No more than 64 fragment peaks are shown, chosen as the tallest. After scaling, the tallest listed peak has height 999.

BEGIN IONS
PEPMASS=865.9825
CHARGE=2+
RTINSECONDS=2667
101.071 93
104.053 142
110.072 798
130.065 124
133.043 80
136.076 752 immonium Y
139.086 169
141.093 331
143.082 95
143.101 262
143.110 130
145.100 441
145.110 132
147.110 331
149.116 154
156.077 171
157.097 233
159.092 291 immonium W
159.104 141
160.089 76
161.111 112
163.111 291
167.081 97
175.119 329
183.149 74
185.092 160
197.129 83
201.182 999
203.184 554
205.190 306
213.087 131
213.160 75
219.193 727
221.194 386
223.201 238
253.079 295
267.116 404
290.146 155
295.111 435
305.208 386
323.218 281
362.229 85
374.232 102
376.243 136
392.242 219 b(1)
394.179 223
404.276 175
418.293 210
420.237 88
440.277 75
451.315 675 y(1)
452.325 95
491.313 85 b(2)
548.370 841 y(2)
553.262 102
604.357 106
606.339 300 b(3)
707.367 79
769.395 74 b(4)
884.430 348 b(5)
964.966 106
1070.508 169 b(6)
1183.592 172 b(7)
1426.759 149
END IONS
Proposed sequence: [+304.2054]-SVDYDWLPK[+304.2054]
Match confidence: very strong, 99%
Other possibilities: none close
Elemental formula: C67[13C]14H123N17[15N]2O22; Bond coverage: 8 of 8; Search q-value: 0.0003; Protein match: Translocon-associated protein subunit alpha (C7M84_024914, A0A423TZN8); Taxon: Penaeus vannamei; Measured neutral mass: 1729.950 Da; Peptide ends: one end was not made by the enzyme

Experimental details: The origin of the sample is Penaeus vannamei. The sample: material: hepatopancreas; treatment: white spot syndrome virus infection; time: 12 h post infection. Enzyme: trypsin. Instrument for these spectra: Q Exactive HF.